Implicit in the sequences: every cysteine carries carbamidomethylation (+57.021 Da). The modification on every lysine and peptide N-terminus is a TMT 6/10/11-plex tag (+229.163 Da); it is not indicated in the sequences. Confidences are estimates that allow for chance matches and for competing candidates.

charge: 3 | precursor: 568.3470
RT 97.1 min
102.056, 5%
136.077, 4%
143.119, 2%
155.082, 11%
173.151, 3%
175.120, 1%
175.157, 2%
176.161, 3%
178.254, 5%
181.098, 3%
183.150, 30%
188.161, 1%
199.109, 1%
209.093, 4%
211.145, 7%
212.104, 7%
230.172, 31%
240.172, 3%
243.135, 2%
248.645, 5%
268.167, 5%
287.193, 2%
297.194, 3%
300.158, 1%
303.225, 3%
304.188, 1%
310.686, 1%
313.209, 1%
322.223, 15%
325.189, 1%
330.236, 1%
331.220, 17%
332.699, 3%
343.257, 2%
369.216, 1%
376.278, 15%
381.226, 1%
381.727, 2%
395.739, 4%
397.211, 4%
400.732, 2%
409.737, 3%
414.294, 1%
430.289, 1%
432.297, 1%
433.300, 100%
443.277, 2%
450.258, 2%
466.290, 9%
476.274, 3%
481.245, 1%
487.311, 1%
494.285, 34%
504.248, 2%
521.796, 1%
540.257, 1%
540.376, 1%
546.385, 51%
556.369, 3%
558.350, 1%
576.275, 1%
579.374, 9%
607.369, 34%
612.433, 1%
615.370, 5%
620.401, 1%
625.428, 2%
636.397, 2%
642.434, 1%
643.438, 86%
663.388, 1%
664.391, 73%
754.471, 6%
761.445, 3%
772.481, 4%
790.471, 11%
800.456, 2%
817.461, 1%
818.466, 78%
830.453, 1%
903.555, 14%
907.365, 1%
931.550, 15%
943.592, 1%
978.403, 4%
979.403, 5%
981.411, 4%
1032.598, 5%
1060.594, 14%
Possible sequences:
1. TYLGPGLEPLGK, probability 0.99
Mods: only the fixed ones
Molecular formula: C74[13C]8H133N15[15N]2O21
Error: +7.1 ppm
Backbone bonds with an ion: 11 of 11
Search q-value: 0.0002
Protein match: Lipid II isoglutaminyl synthase (glutamine-hydrolyzing) subunit GatD (gatD, B8G284)
Position in protein: 162-173
Species: Desulfitobacterium hafniense
Annotation:
102.056  imm. E
136.077  imm. Y
155.082  int. GP
183.150  int. PL-28
211.145  int. PL
212.104  int. GPG
230.172  tag ion
243.135  int. LE
268.167  int. LGP
300.158  int. GLE
303.225  a1
322.223  y4(2+)
325.189  int. LGPG
331.220  b1
376.278  y1
397.211  int. PGLE
433.300  y2
466.290  a2
476.274  b2-18
494.285  b2
546.385  y3
579.374  a3
607.369  b3
625.428  y4-18
636.397  a4
643.438  y4
664.391  b4
754.471  y5-18
761.445  b5
772.481  y5
790.471  a6
800.456  b6-18
818.466  b6
903.555  a7
931.550  b7
1032.598  a8
1060.594  b8

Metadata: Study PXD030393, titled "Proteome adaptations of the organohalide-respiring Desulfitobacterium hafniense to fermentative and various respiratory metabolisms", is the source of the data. The biological material was derived from Desulfitobacterium hafniense DCB-2. Conditions of this sample: strain: DCB-2; material: cells; extract: OFF-Gel peptide fraction; fraction: 07. For digestion, trypsin was used. Fragmentation by HCD; spectra measured on Orbitrap Fusion Lumos.